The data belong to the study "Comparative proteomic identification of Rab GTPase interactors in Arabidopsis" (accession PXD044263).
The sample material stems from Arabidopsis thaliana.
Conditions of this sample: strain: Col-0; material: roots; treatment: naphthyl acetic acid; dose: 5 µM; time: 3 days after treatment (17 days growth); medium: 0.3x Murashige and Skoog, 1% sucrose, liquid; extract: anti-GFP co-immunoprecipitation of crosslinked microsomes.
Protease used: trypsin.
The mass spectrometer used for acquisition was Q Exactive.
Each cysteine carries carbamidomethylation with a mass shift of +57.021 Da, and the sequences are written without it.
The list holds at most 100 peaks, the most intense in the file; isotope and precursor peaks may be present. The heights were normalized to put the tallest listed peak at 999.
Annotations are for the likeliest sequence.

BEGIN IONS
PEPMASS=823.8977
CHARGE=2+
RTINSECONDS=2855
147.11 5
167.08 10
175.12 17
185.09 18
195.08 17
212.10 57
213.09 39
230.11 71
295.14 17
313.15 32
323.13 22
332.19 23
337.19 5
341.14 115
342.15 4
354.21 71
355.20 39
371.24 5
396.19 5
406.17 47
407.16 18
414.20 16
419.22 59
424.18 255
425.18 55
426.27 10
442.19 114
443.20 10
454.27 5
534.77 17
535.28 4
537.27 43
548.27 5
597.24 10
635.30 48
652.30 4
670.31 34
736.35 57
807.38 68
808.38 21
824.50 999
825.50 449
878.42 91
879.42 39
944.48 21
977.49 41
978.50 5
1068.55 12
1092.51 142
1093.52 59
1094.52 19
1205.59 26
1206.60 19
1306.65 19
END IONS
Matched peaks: 147.11 y1, 185.09 a2, 195.08 b2-H2O, 212.10 internal QT-H2O, 213.09 b2, 230.11 internal QT, 313.15 a3, 323.13 b3-H2O, 332.19 y3, 341.14 b3, 342.15 b3 M+1, 414.20 a4, 419.22 y4, 424.18 b4-H2O, 425.18 b4-H2O M+1, 442.19 b4, 443.20 b4 M+1, 537.27 b5-H2O, 548.27 y5, 635.30 y6, 652.30 b6-H2O, 670.31 b6, 736.35 y7, 807.38 y8, 808.38 y8 M+1, 878.42 y9, 879.42 y9 M+1, 977.49 y10, 978.50 y10 M+1, 1092.51 y11, 1093.52 y11 M+1, 1094.52 y11 M+2, 1205.59 y12, 1206.60 y12 M+1, 1306.65 y13
Candidate: [Delta:H(2)C(2)]-EGQTIDVAATSESNAK [probable, 90%]
Calculated monoisotopic mass: 1645.7795 Da | Bonds covered: 13 of 15 | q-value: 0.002 | Neutral mass: 1645.781 Da | Stretches of unproven order: E1-G2, N14-A15